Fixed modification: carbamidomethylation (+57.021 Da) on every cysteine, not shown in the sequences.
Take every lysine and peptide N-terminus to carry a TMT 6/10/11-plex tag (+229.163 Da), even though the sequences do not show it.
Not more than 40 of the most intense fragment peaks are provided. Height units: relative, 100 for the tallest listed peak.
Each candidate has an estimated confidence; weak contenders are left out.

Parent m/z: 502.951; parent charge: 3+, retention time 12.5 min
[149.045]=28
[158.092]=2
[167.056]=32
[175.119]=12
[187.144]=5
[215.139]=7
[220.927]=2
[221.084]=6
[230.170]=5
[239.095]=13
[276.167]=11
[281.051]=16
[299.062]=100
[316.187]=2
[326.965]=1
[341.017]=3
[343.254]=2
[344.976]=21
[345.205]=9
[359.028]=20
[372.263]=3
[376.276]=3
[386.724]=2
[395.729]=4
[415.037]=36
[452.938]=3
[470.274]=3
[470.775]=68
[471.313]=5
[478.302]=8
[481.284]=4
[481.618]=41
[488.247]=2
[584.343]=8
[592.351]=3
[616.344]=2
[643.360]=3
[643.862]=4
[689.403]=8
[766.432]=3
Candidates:
* VGKPDM(+15.99)ETR (probable)
Calculated monoisotopic mass: 1505.8278 Da
Matched intensity: 17%
Bond coverage: 4 of 8
Protein: Elongation factor P (efp, A0A6P1ZJR4)
Residues: 60-68
Protein's organism: Oceanidesulfovibrio marinus
Observed mass: 1505.831 Da
Stretches of unproven order: V1-K3, P4-D5, M6-E7
Fragment assignments:
ion	m/z
y1-NH3	158.09
y1	175.12
tag ion	230.17
y2	276.17
b3^2	372.26
b5^2	478.30
precursor-CH4SO^3	481.62
y4-CH4SO	488.25
b7^2	616.34

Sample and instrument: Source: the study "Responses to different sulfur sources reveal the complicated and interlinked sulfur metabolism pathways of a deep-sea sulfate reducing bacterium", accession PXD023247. Sample from Oceanidesulfovibrio marinus. Conditions of this sample: run type: fraction series; strain: CS1; material: cells. Peptides were generated by digestion with trypsin. Data were collected with HCD fragmentation on Q Exactive Plus.